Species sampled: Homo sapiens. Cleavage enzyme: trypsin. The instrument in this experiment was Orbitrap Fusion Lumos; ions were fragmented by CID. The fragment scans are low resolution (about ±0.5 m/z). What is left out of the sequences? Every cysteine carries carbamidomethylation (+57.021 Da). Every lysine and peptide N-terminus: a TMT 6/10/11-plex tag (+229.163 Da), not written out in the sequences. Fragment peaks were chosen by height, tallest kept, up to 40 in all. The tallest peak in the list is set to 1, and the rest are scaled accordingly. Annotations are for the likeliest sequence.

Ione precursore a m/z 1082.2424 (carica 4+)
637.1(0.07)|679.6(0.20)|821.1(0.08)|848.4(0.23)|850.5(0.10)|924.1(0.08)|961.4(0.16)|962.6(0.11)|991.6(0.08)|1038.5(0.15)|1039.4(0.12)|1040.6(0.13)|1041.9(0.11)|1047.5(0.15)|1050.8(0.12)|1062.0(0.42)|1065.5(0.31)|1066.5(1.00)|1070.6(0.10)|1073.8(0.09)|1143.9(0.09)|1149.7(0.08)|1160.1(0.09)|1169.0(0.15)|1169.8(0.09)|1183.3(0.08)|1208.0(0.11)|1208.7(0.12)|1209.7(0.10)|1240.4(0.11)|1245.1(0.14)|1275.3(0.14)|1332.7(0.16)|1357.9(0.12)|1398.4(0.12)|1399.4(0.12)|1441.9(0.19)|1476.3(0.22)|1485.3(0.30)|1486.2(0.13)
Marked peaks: {"y7+": 848.4, "y8+": 961.4, "y12+": 1357.9, "y12++": 679.6, "b18++": 1143.9, "b20++": 1275.3, "b21++": 1332.7, "b22++": 1398.4, "b23++": 1441.9, "b24++": 1485.3, "b9-NH3+": 1183.3, "b19-H2O++": 1208.7, "b24-H2O++": 1476.3, "y8+ M+1": 962.6}
Proposed sequence: DPSVDITQDLVDESEEERFDDMSSPGLELPSCELSR (60%)
Measured neutral mass: 4324.940 Da